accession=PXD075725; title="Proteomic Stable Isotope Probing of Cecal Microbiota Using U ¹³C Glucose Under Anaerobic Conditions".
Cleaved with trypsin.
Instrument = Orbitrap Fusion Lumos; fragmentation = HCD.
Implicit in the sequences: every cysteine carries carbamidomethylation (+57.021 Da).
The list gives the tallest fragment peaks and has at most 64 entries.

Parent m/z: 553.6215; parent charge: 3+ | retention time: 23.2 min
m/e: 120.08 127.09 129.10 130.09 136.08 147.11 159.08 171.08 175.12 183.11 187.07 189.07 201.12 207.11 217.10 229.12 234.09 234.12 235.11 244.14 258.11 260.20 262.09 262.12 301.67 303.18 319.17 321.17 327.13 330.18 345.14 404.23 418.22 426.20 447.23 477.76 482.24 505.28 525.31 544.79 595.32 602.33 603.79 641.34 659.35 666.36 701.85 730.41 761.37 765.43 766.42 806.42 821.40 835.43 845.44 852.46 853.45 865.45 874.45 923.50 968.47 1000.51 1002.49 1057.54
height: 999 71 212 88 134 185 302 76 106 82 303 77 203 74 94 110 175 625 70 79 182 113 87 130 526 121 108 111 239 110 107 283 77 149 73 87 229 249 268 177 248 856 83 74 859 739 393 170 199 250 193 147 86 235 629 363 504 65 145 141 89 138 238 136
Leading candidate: KPEGLPSGSFGPTTAGR
Reliability: 0.99
Calculated mass: 1657.8424 Da
Bonds covered: 9 of 16
Ions assigned:
175.12 → y1
303.18 → y3
404.23 → y4
505.28 → y5
602.33 → y6
301.67 → y6++
659.35 → y7
330.18 → y7++
806.42 → y8
447.23 → y9++
525.31 → b5
766.42 → b8
853.45 → b9
1000.51 → b10
1057.54 → b11
244.14 → y5-H2O++
641.34 → y7-H2O
321.17 → y7-H2O++
835.43 → b9-H2O
418.22 → b9-H2O++
159.08 → int(EG-CO)
187.07 → int(EG)
207.11 → int(SF-CO)
217.10 → int(SF-H2O)
235.11 → int(SF)
120.08 → imm(F)